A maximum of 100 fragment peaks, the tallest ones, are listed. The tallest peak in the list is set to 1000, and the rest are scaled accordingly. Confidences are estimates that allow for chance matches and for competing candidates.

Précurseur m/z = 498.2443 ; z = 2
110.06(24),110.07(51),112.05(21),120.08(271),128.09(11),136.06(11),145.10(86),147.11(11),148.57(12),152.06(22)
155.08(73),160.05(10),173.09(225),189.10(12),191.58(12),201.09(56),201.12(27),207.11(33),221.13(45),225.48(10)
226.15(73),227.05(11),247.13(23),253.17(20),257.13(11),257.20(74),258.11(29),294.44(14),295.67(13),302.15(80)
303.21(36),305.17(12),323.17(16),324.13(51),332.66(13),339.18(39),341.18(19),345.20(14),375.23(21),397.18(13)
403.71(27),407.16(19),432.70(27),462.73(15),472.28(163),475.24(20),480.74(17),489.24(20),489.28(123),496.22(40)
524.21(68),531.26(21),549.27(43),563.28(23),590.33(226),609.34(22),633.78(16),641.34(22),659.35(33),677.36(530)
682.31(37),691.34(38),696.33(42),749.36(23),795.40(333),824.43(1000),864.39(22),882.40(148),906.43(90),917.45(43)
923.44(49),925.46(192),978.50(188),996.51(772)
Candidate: AEGEHPKDI (confidence 99%)
Modified residues: none
Elemental formula: C42H66N12O16
Theoretical neutral mass: 994.4720 Da
Error: +2.1 ppm
Bonds covered: 8 of 8
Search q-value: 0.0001
Observed mass: 994.474 Da
Residues the ladder does not order: none
Fragment matches:
  247.13 y2 +DI
  375.23 y3 +K
  472.28 y4 +P
  609.34 y5 +H
  305.17 y5++
  795.40 y7 +GE
  462.73 y8++ +E
  201.09 b2 +AE
  258.11 b3 +G
  524.21 b5 +EH
  749.36 b7 +PK
  864.39 b8 +D
  432.70 b8++
  906.43 y8-H2O
  173.09 a2
  496.22 a5
  489.24 precursor-H2O++
  110.07 immonium H
Probably mixed in: ATFSTGERK (2+, m/z 498.76): y1 147.11, y2 303.21, y4 489.28, y5 590.33, y6 677.36, y7 824.43

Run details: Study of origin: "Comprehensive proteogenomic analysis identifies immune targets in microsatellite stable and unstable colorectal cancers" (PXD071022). Sample organism: Homo sapiens. Recorded for this sample: material: primary tumor tissue (sigmoid colon); clinical group: colon adenocarcinoma; extract: HLA class I peptides (W6/32 immunoprecipitation). Keep in mind that nobody digested this sample with a protease before measuring it. Measured on Orbitrap Ascend.